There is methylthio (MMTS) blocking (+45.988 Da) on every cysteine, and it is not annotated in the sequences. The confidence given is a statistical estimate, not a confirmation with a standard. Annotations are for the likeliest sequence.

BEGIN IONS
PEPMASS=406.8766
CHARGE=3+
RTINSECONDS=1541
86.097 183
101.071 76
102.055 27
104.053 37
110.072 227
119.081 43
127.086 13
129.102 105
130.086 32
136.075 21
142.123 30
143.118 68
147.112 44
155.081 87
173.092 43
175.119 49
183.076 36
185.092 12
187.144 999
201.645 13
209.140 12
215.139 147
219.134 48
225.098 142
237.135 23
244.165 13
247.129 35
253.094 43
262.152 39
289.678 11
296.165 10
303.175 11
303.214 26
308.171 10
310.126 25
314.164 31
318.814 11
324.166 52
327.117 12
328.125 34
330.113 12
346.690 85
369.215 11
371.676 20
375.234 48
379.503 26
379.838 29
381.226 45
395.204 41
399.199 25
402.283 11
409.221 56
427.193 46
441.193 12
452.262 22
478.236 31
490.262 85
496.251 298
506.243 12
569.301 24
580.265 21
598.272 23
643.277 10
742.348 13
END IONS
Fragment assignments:
y1 +R 175.119
y2 +K 303.214
y3 +V 402.283
y3 2+ 201.645
E immonium 102.055
M immonium 104.053
Putative peptide: MEKSPEDVKR
Estimated confidence: 85%
Mods: none
Molecular formula: C50H87N15O18S
Calculated monoisotopic mass: 1217.6074 Da
Precursor error: +0.4 ppm
Bond coverage: 3 of 9
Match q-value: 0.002
Protein: Translation initiation factor RLI1 (RLI1, Q03195)
Protein's organism: Saccharomyces cerevisiae
Measured neutral mass: 1217.608 Da

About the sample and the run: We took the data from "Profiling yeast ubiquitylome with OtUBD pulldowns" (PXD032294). Taxon: Saccharomyces cerevisiae. The enzyme used for digestion was trypsin. The data come from Q Exactive.